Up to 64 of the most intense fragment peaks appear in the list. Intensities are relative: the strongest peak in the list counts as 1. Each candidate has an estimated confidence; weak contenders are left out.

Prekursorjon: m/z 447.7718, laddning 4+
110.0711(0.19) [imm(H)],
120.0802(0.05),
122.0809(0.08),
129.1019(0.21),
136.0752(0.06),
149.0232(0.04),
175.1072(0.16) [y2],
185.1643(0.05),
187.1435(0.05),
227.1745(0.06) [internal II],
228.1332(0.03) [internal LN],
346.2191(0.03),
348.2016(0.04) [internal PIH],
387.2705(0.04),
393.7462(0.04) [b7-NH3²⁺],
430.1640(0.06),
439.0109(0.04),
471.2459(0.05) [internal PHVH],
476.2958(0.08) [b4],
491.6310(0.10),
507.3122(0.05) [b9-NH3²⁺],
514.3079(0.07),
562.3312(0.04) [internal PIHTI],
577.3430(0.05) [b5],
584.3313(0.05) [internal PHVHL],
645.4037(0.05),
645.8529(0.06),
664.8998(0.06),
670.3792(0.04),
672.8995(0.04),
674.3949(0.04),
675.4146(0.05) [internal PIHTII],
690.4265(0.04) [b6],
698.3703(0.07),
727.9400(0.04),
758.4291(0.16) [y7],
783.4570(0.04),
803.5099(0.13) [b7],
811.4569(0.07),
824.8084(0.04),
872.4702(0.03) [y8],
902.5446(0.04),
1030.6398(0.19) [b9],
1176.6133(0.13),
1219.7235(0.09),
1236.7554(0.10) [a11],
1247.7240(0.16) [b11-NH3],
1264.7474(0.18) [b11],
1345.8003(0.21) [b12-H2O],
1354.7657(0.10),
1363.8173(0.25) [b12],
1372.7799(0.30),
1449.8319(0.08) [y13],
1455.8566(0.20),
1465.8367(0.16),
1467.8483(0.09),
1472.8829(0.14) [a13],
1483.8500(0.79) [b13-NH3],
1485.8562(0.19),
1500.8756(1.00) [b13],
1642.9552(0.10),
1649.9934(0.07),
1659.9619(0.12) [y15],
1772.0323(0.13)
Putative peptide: KPIHTIILNPHVHLVG
Chance of being right: 99%
Mods: none
Chemical formula: C84H138N24O19
Calculated mass: 1787.0570 Da
Cleavages seen: 12 of 15
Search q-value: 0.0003
Organism: Bos taurus
Precursor neutral mass: 1787.058 Da

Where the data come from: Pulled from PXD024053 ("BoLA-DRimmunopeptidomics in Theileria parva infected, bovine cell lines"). The sample comes from Bos taurus. The spectra come from peptides that were not subjected to protease digestion.